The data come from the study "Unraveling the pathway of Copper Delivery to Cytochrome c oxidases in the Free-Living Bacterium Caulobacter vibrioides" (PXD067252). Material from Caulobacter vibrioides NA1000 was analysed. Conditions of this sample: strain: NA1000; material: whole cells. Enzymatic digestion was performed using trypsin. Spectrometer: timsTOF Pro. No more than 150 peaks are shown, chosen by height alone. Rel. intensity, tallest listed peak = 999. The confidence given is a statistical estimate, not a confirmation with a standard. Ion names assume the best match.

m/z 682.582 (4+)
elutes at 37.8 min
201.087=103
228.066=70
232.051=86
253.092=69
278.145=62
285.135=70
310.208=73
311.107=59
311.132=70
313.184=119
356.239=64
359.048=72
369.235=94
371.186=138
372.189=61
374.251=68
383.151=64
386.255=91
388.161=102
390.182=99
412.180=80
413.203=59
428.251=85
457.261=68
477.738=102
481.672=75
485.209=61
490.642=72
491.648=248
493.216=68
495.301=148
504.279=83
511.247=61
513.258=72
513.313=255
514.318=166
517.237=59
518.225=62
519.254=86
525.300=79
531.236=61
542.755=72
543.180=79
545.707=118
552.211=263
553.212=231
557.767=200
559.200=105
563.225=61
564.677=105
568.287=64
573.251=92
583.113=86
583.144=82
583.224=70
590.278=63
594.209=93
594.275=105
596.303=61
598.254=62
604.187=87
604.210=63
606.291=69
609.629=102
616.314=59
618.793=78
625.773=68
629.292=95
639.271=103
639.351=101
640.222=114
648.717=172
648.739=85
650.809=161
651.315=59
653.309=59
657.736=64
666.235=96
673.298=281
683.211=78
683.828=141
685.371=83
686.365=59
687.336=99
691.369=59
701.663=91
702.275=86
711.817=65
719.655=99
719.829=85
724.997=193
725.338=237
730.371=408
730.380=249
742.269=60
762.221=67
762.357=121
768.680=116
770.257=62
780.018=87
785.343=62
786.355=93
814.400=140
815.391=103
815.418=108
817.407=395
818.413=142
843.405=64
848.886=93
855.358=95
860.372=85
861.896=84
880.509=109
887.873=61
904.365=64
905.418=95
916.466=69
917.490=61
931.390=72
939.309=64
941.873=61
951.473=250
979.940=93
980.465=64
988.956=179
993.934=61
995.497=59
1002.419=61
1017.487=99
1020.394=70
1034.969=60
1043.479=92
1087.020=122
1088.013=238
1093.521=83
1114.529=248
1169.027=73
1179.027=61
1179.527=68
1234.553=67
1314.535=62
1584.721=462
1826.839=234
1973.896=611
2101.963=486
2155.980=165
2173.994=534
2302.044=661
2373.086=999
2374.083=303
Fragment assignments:
ion	m/z
y4	513.31
y6	685.37
y7	814.40
y8	951.47
y9	1114.53
y9++	557.77
y10++	650.81
y12	1584.72
y14	1826.84
y15	1973.90
y16	2101.96
y17++	1087.02
y17+++	725.00
y18	2302.04
y19	2373.09
y20++++	618.79
y4-H2O	495.30
y14-NH3++	905.42
y17-NH3	2155.98
y4 13C	514.32
y10++ 13C	651.32
y17+++ 13C	725.34
y19 13C	2374.08
Candidate sequences:
- LAAVAEAQFNQFHWYHEGDQPLR - high
Mods: none; Molecular formula: C125H175N35O35; Calculated monoisotopic mass: 2726.2990 Da; Explained intensity: 34%; Protein match: DUF2272 domain-containing protein (CCNA_02831, A0A0H3CA37); Species: Caulobacter vibrioides